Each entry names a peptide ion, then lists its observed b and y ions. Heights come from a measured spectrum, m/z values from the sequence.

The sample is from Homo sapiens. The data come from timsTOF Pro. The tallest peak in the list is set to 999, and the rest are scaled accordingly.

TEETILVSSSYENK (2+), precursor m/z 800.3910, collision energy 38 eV
    360.1401   853 = b(3)+
    574.2719   812 = b(5)+
    640.2937   804 = y(5)+
    687.3560   455 = b(6)+
    786.4244   779 = b(7)+
    814.3577   617 = y(7)+
    913.4261   999 = y(8)+
    1026.5103   723 = y(9)+
    1240.6420   682 = y(11)+

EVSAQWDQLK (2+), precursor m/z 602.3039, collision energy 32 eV
    503.2824   447 = y(4)+
    689.3617   253 = y(5)+
    817.4203   781 = y(6)+
    888.4574   999 = y(7)+
    975.4894   529 = y(8)+
    1074.5579   329 = y(9)+

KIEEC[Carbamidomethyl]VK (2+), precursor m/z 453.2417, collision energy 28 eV
    406.2119   519 = y(3)+
    535.2545   365 = y(4)+
    660.3021   325 = b(5)+
    664.2971   514 = y(5)+
    777.3811   999 = y(6)+

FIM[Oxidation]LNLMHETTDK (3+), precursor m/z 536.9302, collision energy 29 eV
    365.6719   906 = y(6)++
    408.1952   598 = b(3)+
    464.2351   999 = y(4)+
    593.2777   747 = y(5)+
    601.2977   952 = y(10)++
    674.8154   691 = y(11)++
    730.3366   700 = y(6)+
    731.3574   999 = y(12)++
    861.3771   588 = y(7)+
    879.4467   859 = b(7)+
    974.4612   681 = y(8)+
    1088.5040   906 = y(9)+
    1201.5881   570 = y(10)+

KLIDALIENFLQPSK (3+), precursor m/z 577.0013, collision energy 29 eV
    331.1976   295 = y(3)+
    355.2704   292 = b(3)+
    459.2562   260 = y(4)+
    541.3344   239 = b(5)+
    572.3402   510 = y(5)+
    579.3319   520 = b(10)++
    654.4185   289 = b(6)+
    719.4086   172 = y(6)+
    767.5026   355 = b(7)+
    833.4516   999 = y(7)+
    896.5452   215 = b(8)+
    962.4942   141 = y(8)+
    1010.5881   327 = b(9)+

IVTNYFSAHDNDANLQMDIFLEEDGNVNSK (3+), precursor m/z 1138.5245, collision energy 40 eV
    348.1877   201 = y(3)+
    447.2562   442 = y(4)+
    561.2991   422 = y(5)+
    591.3137   567 = b(5)+
    618.3206   507 = y(6)+
    682.8383   371 = y(12)++
    724.8257   346 = b(13)++
    733.3475   281 = y(7)+
    738.3821   452 = b(6)+
    781.8472   507 = b(14)++
    825.4141   120 = b(7)+
    838.3892   391 = b(15)++
    862.3901   999 = y(8)+
    869.9012   412 = y(15)++
    902.4185   316 = b(16)++
    967.9387   432 = b(17)++
    991.4327   321 = y(9)+
    1025.4521   547 = b(18)++
    1081.9943   542 = b(19)++
    1104.5167   377 = y(10)+
    1133.5182   407 = y(20)++
    1148.5371   452 = b(10)+
    1155.5284   532 = b(20)++
    1251.5852   286 = y(11)+
    1262.5801   377 = b(11)+
    1276.5918   733 = b(22)++
    1377.6069   50 = b(12)+
    1398.6265   306 = b(24)++
    1412.1300   397 = y(25)++
    1427.1372   166 = b(25)++
    1479.6962   336 = y(13)+
    1484.1587   582 = b(26)++
    1533.6929   472 = b(27)++
    1590.7144   316 = b(28)++

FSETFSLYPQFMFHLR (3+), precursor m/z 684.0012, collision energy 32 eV
    425.7233   725 = y(6)++
    465.1980   279 = b(4)+
    538.2789   527 = y(8)++
    612.2664   609 = b(5)+
    619.8106   426 = y(9)++
    676.3526   999 = y(10)++
    703.3708   294 = y(5)+
    719.8687   796 = y(11)++
    793.4028   467 = y(12)++
    812.3825   193 = b(7)+
    850.4393   467 = y(6)+
    908.4480   487 = y(14)++
    938.4424   117 = b(15)++
    1075.5505   320 = y(8)+
    1238.6139   401 = y(9)+

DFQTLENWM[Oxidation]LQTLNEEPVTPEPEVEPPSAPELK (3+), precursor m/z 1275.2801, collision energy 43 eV
    486.2922   958 = y(4)+
    492.2089   471 = b(4)+
    605.2930   826 = b(5)+
    646.8403   966 = y(12)++
    734.3356   405 = b(6)+
    741.4141   380 = y(7)+
    759.8879   999 = y(14)++
    810.4118   644 = y(15)++
    838.4669   595 = y(8)+
    908.4724   330 = y(17)++
    967.5095   231 = y(9)+
    1034.4578   479 = b(8)+
    1094.5364   933 = y(20)++
    1151.0785   644 = y(21)++
    1201.6023   735 = y(22)++
    1265.6316   198 = y(23)++
    1292.6732   570 = y(12)+
    1322.1736   900 = y(24)++
    1421.7158   446 = y(13)+
    1518.7687   330 = y(14)+
    1619.8163   512 = y(15)+

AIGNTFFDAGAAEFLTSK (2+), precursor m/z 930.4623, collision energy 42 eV
    356.1928   367 = b(4)+
    448.2766   225 = y(4)+
    457.2405   472 = b(5)+
    595.3450   449 = y(5)+
    604.3090   555 = b(6)+
    724.3876   545 = y(6)+
    751.3774   302 = b(7)+
    795.4247   371 = y(7)+
    866.4043   344 = b(8)+
    866.4618   206 = y(8)+
    923.4833   999 = y(9)+
    937.4414   412 = b(9)+
    994.5204   362 = y(10)+
    1065.5000   225 = b(11)+
    1109.5474   628 = y(11)+
    1256.6157   151 = y(12)+
    1403.6842   170 = y(13)+

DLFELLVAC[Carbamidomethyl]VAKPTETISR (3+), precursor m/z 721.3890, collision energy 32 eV
    376.1867   526 = b(3)+
    476.2827   427 = y(4)+
    505.2293   713 = b(4)+
    551.3168   631 = y(10)++
    618.3134   888 = b(5)+
    631.3321   105 = y(11)++
    666.8506   695 = y(12)++
    706.3730   502 = y(6)+
    716.3848   497 = y(13)++
    731.3974   350 = b(6)+
    772.9269   666 = y(14)++
    803.4258   847 = y(7)+
    829.4689   485 = y(15)++
    830.4658   695 = b(7)+
    893.9902   999 = y(16)++
    894.4661   549 = b(16)++
    931.5208   117 = y(8)+
    967.5244   637 = y(17)++
    1061.5336   368 = b(9)+
    1101.6262   123 = y(10)+
    1261.6569   240 = y(11)+
    1431.7625   350 = y(13)+

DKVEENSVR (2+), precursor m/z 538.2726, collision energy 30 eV
    274.1874   663 = y(2)+
    343.1976   969 = b(3)+
    361.2194   959 = y(3)+
    475.2623   920 = y(4)+
    733.3475   702 = y(6)+
    832.4159   999 = y(7)+

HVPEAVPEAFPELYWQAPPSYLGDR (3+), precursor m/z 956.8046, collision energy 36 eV
    347.1674   408 = y(3)+
    452.7298   893 = y(8)++
    460.2514   201 = y(4)+
    623.3148   301 = y(5)+
    633.3355   343 = b(6)+
    645.3173   556 = y(11)++
    652.3195   579 = b(12)++
    708.8615   656 = b(13)++
    726.8489   497 = y(12)++
    790.3932   372 = b(14)++
    807.3995   207 = y(7)+
    883.4329   378 = b(15)++
    896.4387   514 = y(15)++
    904.4523   999 = y(8)+
    930.4680   378 = b(9)+
    947.4622   692 = b(16)++
    969.9729   514 = y(16)++
    975.4894   928 = y(9)+
    982.9807   828 = b(17)++
    1077.5364   266 = b(10)+
    1103.5480   485 = y(10)+
    1123.5494   307 = b(20)++
    1289.6273   201 = y(11)+
    1303.6317   520 = b(12)+
    1416.7158   538 = b(13)+